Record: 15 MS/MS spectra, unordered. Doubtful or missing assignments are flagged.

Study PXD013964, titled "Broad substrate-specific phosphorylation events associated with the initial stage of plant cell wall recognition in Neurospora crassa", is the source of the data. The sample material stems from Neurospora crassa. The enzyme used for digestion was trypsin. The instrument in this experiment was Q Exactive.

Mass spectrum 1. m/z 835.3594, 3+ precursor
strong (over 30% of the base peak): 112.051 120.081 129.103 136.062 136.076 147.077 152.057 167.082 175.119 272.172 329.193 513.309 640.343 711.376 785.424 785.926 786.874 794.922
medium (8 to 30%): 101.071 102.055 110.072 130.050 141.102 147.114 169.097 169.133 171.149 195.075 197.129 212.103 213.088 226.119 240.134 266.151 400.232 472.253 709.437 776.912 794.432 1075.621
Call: NPSSQSLNS(+79.97)VGDYS(+79.97)PVAPAPAER via the M+1 peak
Match probability: 0.10
Other possibilities: NPSSQS(+79.97)LNSVGDYS(+79.97)PVAPAPAER via the M+1 peak [0.10]; NPS(+79.97)SQSLNSVGDYS(+79.97)PVAPAPAER via the M+1 peak [0.10]; NPSS(+79.97)QSLNSVGDYS(+79.97)PVAPAPAER via the M+1 peak [0.10]
The peaks do not settle the modification site.
Marked peaks, assuming the first: 101.07 immonium Q, 102.06 immonium E, 136.08 immonium Y, 175.12 y1, 195.08 b2-NH3, 212.10 b2, 240.13 APA internal, 266.15 PAP internal, 472.25 y4, 640.34 y6, 711.38 y7

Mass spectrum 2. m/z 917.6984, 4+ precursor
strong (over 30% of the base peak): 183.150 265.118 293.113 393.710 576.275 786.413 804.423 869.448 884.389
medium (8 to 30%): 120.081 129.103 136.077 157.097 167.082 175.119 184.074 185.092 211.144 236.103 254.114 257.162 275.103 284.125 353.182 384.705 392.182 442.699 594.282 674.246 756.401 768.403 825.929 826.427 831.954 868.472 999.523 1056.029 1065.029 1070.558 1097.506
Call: EYVPGEKKPLAQQQETSQSPSSVAGGVPLS(+79.97)GTSSR via the M+1 peak
Match probability: 0.20
Other possibilities: EYVPGEKKPLAQQQETSQSPSSVAGGVPLSGTS(+79.97)SR via the M+1 peak [0.15]; EYVPGEKKPLAQQQETSQSPSSVAGGVPLSGTSS(+79.97)R via the M+1 peak [0.10]; EYVPGEKKPLAQQQETSQSPSSVAGGVPLSGT(+79.97)SSR via the M+1 peak [0.10]
The peaks do not settle the modification site.
Marked peaks, assuming the first: 129.10 GV-CO internal, 136.08 immonium Y, 157.10 GV internal, 167.08 SP-H2O internal, 175.12 y1, 183.15 PL-CO internal, 185.09 SP internal, 211.14 PL internal, 265.12 a2, 275.10 b2-H2O, 284.13 PGE internal, 293.11 b2, 392.18 b3, 393.71 y8-H3PO4^2, 442.70 y8^2, 576.28 y6-H3PO4, 674.25 y6, 786.41 y8-H3PO4, 884.39 y8, 999.52 y11-H3PO4, 1056.03 b19-H2O^2, 1065.03 b19^2, 1070.56 y12-H3PO4, 1097.51 y11

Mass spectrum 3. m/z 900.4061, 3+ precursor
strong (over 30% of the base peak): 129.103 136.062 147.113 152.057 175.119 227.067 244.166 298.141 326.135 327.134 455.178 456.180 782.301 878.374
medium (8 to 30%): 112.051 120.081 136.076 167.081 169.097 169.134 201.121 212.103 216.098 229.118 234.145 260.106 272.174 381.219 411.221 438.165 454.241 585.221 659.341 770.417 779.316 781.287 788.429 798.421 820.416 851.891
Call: RES(+79.97)VSASVPPSAGPDSADSPNVEFSK via the M+2 peak
Match probability: 0.35
Other possibilities: RESVS(+79.97)ASVPPSAGPDSADSPNVEFSK via the M+2 peak [0.10]; RESVSAS(+79.97)VPPSAGPDSADSPNVEFSK via the M+2 peak [0.05]
The peaks do not settle the modification site.
Marked peaks, assuming the first: 120.08 immonium F, 129.10 y1-H2O, 147.11 y1, 234.15 y2, 381.22 y3, 454.24 b4-H3PO4, 779.32 b7-H2O, 798.42 b8-H3PO4, 820.42 y7, 878.37 b8-H2O

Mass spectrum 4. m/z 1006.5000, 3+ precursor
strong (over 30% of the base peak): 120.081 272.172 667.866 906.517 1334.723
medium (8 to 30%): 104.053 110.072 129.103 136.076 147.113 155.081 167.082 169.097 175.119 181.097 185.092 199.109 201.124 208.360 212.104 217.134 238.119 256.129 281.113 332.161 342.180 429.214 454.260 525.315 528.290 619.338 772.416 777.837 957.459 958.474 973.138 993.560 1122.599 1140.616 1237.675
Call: ILNRTS(+79.97)AATMSSNPGTPPFSPGLNPGVPR via the M+1 peak
Match probability: 0.25
Other possibilities: ILNRTSAATMSS(+79.97)NPGTPPFSPGLNPGVPR via the M+1 peak [0.15]; ILNRTSAATMS(+79.97)SNPGTPPFSPGLNPGVPR via the M+1 peak [0.15]; ILNRT(+79.97)SAATMSSNPGTPPFSPGLNPGVPR via the M+1 peak [0.15]
The peaks do not settle the modification site.
Marked peaks, assuming the first: 104.05 immonium M, 120.08 immonium F, 155.08 PG internal, 167.08 SP-H2O internal, 175.12 y1, 181.10 TP-H2O internal, 185.09 SP internal, 199.11 TP internal, 212.10 NP internal, 238.12 PGT-H2O internal, 256.13 PGT internal, 272.17 y2, 332.16 PFS internal, 342.18 PPF internal, 429.21 PPFS internal, 525.32 y5, 619.34 y12^2, 667.87 y13^2, 906.52 y9, 1122.60 y11-H2O, 1140.62 y11, 1237.68 y12, 1334.72 y13

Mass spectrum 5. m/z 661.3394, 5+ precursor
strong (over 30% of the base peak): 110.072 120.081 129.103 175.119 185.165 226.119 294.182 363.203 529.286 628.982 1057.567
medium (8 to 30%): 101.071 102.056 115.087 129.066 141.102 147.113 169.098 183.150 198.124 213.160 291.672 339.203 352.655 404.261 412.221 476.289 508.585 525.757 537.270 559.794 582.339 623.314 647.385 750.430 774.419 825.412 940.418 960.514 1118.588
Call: T(+79.97)QSLPPPALPQLVAEQHM(+15.99)PIPPTDKDTKR via the M+1 peak
Match probability: 0.65
Other possibilities: TQS(+79.97)LPPPALPQLVAEQHM(+15.99)PIPPTDKDTKR via the M+1 peak [0.25]
The peaks do not settle the modification site.
Marked peaks, assuming the first: 101.07 immonium Q, 102.06 immonium E, 110.07 immonium H, 175.12 y1, 339.20 LPQ internal, 363.20 PPPA internal, 404.26 y3, 412.22 b4-H3PO4, 476.29 PPPAL internal, 529.29 y9^2, 647.39 y5, 774.42 b8-H3PO4, 960.51 y8, 1057.57 y9

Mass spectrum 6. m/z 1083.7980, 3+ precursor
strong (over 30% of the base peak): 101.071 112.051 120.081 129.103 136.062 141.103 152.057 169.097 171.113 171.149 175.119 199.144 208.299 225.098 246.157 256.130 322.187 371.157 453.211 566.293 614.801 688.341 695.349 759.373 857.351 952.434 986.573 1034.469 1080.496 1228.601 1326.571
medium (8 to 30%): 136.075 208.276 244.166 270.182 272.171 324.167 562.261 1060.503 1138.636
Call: SHVELEEQQSS(+79.97)PTAATFPASDVAST(+79.97)AANSR via the M+1 peak
Match probability: 0.30
Other possibilities: SHVELEEQQSS(+79.97)PTAATFPASDVAS(+79.97)TAANSR via the M+1 peak [0.20]; SHVELEEQQS(+79.97)SPTAATFPASDVAST(+79.97)AANSR via the M+1 peak [0.05]; SHVELEEQQSS(+79.97)PTAATFPASDVASTAANS(+79.97)R via the M+1 peak [0.05]
The peaks do not settle the modification site.
Marked peaks, assuming the first: 101.07 immonium Q, 120.08 immonium F, 141.10 PA-CO internal, 169.10 PA internal, 171.11 VA internal, 175.12 y1, 225.10 b2, 256.13 PAS internal, 324.17 b3, 371.16 PASD internal, 453.21 b4, 566.29 b5, 614.80 y13-H3PO4^2, 688.34 y7-H3PO4, 759.37 y8-H3PO4, 857.35 y8, 952.43 b8, 1060.50 y11-H3PO4, 1080.50 b9, 1228.60 y13-H3PO4, 1326.57 y13

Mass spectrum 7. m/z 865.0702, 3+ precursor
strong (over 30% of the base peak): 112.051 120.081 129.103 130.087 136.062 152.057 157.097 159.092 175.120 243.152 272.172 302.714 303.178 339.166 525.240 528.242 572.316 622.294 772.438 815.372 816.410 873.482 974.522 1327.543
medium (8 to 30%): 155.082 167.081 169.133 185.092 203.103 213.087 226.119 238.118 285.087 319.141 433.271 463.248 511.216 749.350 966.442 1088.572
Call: TTPGTTGNPVS(+79.97)PDQANTTSLNSPVR via the M+1 peak
Match probability: 0.65
Other possibilities: TT(+79.97)PGTTGNPVSPDQANTTSLNSPVR via the M+1 peak [0.10]; TTPGTT(+79.97)GNPVSPDQANTTSLNSPVR via the M+1 peak [0.05]; TTPGT(+79.97)TGNPVSPDQANTTSLNSPVR via the M+1 peak [0.05]
The peaks do not settle the modification site.
Marked peaks, assuming the first: 175.12 y1, 185.09 b2-H2O, 203.10 b2, 339.17 b4-H2O, 528.24 PGTTGN internal, 572.32 y5, 772.44 y7, 873.48 y8, 974.52 y9, 1088.57 y10

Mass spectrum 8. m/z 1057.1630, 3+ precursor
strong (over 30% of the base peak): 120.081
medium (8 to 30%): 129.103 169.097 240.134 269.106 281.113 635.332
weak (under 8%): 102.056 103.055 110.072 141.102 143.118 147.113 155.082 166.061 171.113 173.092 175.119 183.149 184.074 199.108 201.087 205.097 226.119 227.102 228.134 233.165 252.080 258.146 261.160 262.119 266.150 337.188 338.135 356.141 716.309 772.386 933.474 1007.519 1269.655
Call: MHSSVESERPASPS(+79.97)PAVAPPAAPAIMDSTAK
Match probability: 0.25
Other possibilities: MHSSVESERPAS(+79.97)PSPAVAPPAAPAIMDSTAK [0.20]; MHSS(+79.97)VESERPASPSPAVAPPAAPAIMDSTAK [0.05]
The peaks do not settle the modification site.
Marked peaks, assuming the first: 102.06 immonium E, 110.07 immonium H, 129.10 y1-H2O, 147.11 y1, 269.11 b2, 356.14 b3, 635.33 y13^2, 933.47 y9, 1269.66 y13

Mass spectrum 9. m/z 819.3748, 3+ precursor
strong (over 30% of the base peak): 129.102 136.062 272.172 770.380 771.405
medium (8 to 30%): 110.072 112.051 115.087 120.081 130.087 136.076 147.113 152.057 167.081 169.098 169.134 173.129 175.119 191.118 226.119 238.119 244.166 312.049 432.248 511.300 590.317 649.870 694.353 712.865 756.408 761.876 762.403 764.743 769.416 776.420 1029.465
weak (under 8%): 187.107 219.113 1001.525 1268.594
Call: VSTSPDEGTSPIS(+79.97)DPQSVASPTSK via the M+2 peak
Match probability: 0.25
Other possibilities: VSTSPDEGTS(+79.97)PISDPQSVASPTSK via the M+2 peak [0.25]; VSTS(+79.97)PDEGTSPISDPQSVASPTSK via the M+2 peak [0.25]
The peaks do not settle the modification site.
Marked peaks, assuming the first: 129.10 y1-H2O, 130.09 y1-NH3, 147.11 y1, 169.10 b2-H2O, 187.11 b2, 432.25 y4, 590.32 y6, 776.42 y8, 1001.53 y10

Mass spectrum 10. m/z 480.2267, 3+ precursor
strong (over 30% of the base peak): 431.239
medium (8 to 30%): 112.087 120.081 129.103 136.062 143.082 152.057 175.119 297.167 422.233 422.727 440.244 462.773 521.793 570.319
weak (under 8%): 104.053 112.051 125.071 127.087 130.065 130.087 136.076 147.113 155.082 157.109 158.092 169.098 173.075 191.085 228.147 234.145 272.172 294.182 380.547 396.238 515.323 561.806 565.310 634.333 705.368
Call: S(+79.97)MPGLRPQSQTR via the M+1 peak
Match probability: 0.65
Other possibilities: RRDS(+79.97)NSSQRPR [0.10]
The fragments do not clearly separate these candidates.
Marked peaks, assuming the first: 104.05 immonium M, 112.09 immonium R-NH3, 157.11 y1-H2O, 158.09 y1-NH3, 175.12 y1, 380.55 y10^3, 521.79 y9^2, 561.81 y10-NH3^2, 570.32 y10^2

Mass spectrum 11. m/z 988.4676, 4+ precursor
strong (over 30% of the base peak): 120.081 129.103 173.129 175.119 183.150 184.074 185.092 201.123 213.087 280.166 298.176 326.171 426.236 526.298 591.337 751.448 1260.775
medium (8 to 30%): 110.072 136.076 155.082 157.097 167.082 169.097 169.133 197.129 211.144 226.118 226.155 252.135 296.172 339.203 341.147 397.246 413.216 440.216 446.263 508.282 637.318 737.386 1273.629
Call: SPLQPYPGS(+79.97)PPGFPTSLLSYTNHASPPQSASDPYRR via the M+1 peak
Match probability: 0.40
Other possibilities: SPLQPYPGSPPGFPTS(+79.97)LLSYTNHASPPQSASDPYRR via the M+1 peak [0.05]
The peaks do not settle the modification site.
Marked peaks, assuming the first: 110.07 immonium H, 120.08 immonium F, 136.08 immonium Y, 157.10 a2, 167.08 b2-H2O, 175.12 y1, 185.09 b2, 252.14 PPG internal, 280.17 b3-H2O, 296.17 y4^2, 298.18 b3, 339.20 PLQ internal, 426.24 b4, 591.34 y4, 637.32 y11^2, 1273.63 y11

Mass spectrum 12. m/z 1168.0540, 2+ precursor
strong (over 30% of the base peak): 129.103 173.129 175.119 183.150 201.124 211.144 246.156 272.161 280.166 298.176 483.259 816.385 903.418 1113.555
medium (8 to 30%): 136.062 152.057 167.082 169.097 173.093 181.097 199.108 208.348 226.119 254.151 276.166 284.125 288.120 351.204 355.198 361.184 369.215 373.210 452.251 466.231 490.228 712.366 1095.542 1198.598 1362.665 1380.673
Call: SIATPLSANPTS(+79.97)PISPTQEDAR via the M+2 peak
Match probability: 0.85
Other possibilities: SIATPLSANPT(+79.97)SPISPTQEDAR via the M+2 peak [0.10]; SIATPLS(+79.97)ANPTSPISPTQEDAR via the M+2 peak [0.05]
The peaks do not settle the modification site.
Marked peaks, assuming the first: 173.09 AT internal, 173.13 a2, 175.12 y1, 181.10 TP-H2O internal, 183.15 PL-CO internal, 199.11 TP internal, 201.12 b2, 211.14 PL internal, 246.16 y2, 254.15 b3-H2O, 272.16 b3, 280.17 PLS-H2O internal, 298.18 PLS internal, 355.20 b4-H2O, 361.18 y3, 369.22 PLSA internal, 373.21 b4, 452.25 b5-H2O, 483.26 PLSAN internal, 490.23 y4, 816.39 y7, 903.42 y8, 1095.54 y10-H2O, 1113.56 y10, 1380.67 y13-H3PO4

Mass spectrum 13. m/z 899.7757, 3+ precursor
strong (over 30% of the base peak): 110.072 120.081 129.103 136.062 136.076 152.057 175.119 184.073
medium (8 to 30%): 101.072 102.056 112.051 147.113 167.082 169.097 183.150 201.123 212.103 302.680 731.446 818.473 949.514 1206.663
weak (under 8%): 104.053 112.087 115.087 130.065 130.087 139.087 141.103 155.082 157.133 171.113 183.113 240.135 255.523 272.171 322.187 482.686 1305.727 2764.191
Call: LSNPSY(+79.97)GDLNHLVSAVMSGVTVSLR via the M+1 peak
Match probability: 0.55
Other possibilities: LSNPS(+79.97)YGDLNHLVSAVMSGVTVSLR via the M+1 peak [0.30]
The peaks do not settle the modification site.
Marked peaks, assuming the first: 104.05 immonium M, 110.07 immonium H, 112.09 immonium R-NH3, 136.08 immonium Y, 175.12 y1, 183.11 b2-H2O, 201.12 b2, 731.45 y7, 818.47 y8, 949.51 y9, 1206.66 y12, 1305.73 y13

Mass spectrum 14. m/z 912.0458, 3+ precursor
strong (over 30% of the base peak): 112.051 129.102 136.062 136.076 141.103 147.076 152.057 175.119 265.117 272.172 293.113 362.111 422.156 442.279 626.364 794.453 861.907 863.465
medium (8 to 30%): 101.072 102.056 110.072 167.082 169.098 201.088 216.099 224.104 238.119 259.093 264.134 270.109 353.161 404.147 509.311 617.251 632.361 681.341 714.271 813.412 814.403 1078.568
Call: YEEYEQAPPS(+79.97)PWSQS(+79.97)PAPSPAVR via the M+1 peak
Match probability: 0.90
Other possibilities: nothing close
Marked peaks: 101.07 immonium Q, 102.06 immonium E, 136.08 immonium Y, 141.10 AP-CO internal, 169.10 AP internal, 175.12 y1, 216.10 SQ internal, 259.09 EE internal, 265.12 a2, 293.11 b2, 362.11 PPS(+79.97) internal, 404.15 b3-H2O, 422.16 b3, 442.28 y4, 626.36 y6, 714.27 b5, 794.45 y8, 861.91 y16-H3PO4^2, 863.47 y9-H3PO4, 1078.57 y11-H3PO4

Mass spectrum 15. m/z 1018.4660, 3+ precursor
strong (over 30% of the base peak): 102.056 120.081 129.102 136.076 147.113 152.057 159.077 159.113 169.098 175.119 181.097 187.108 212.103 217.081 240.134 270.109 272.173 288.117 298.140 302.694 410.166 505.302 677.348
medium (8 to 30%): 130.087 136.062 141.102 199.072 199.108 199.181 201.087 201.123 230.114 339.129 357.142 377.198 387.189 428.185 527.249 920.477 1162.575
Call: VSEASAFSAASLDDVSLNDNS(+79.97)TIGDKTEK via the M+2 peak
Match probability: 0.20
Other possibilities: VSEASAFSAASLDDVS(+79.97)LNDNSTIGDKTEK via the M+2 peak [0.10]; VSEASAFSAASLDDVSLNDNST(+79.97)IGDKTEK via the M+2 peak [0.10]; VSEASAFS(+79.97)AASLDDVSLNDNSTIGDKTEK via the M+2 peak [0.10]
The peaks do not settle the modification site.
Marked peaks, assuming the first: 102.06 immonium E, 120.08 immonium F, 129.10 y1-H2O, 130.09 y1-NH3, 147.11 y1, 159.11 a2, 169.10 b2-H2O, 187.11 b2, 212.10 ASA-H2O internal, 230.11 ASA internal, 270.11 SEA-H2O internal, 288.12 SEA internal, 298.14 b3-H2O, 387.19 b4, 505.30 y4, 527.25 b6-H2O, 677.35 y6